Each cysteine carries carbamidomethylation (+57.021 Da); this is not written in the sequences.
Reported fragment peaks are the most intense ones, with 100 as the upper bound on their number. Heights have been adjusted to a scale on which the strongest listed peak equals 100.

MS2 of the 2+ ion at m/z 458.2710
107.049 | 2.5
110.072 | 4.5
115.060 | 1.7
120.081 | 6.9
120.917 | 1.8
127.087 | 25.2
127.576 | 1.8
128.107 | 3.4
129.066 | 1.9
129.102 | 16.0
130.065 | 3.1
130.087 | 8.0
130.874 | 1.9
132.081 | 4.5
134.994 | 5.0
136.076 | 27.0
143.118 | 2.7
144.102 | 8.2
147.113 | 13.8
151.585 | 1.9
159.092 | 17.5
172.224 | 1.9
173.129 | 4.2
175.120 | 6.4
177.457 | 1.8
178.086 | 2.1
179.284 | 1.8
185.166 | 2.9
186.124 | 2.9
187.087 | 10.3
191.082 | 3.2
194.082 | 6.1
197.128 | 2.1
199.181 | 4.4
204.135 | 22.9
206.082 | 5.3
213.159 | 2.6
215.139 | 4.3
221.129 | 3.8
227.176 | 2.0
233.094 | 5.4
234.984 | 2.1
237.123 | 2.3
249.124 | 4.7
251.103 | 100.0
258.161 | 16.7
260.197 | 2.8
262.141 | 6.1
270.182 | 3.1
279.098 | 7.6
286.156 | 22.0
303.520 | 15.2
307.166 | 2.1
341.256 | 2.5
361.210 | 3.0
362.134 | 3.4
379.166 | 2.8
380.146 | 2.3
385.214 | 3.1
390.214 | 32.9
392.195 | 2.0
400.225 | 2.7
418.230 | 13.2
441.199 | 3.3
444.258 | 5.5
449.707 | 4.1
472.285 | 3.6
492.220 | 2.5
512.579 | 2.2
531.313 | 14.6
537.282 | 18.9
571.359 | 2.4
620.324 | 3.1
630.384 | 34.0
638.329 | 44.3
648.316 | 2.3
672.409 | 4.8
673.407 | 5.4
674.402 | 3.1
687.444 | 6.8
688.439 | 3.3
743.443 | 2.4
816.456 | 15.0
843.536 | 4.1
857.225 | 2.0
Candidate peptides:
1) VWVIGVDK (very high)
Modifications: none
Calculated mass: 914.5226 Da
Precursor mass error: +5.3 ppm
Intensity explained: 27%
Bonds covered: 7 of 7
Precursor neutral mass: 914.527 Da
Order not fixed by the main ion series: none
Annotated peaks:
| m/z | ion |
|---|---|
| 147.113 | y1 +K |
| 262.141 | y2 +D |
| 361.210 | y3 +V |
| 418.230 | y4 +G |
| 531.313 | y5 +I |
| 630.384 | y6 +V |
| 816.456 | y7 +W |
| 286.156 | b2 +VW |
| 129.102 | y1-H2O |
| 130.087 | y1-NH3 |
| 400.225 | y4-H2O |
| 258.161 | a2 |
| 270.182 | int(VIG) |
| 159.092 | imm(W) |

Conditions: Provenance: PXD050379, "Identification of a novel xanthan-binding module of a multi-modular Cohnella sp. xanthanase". Species: Cohnella sp. Experimental condition: strain: 56 VKM B-36720; genome: JAZDQE000000000; material: culture supernatant (secretome); extract: in-gel tryptic digest. Digestion of the proteins employed trypsin. Instrument: Q Exactive HF (fragmentation by HCD).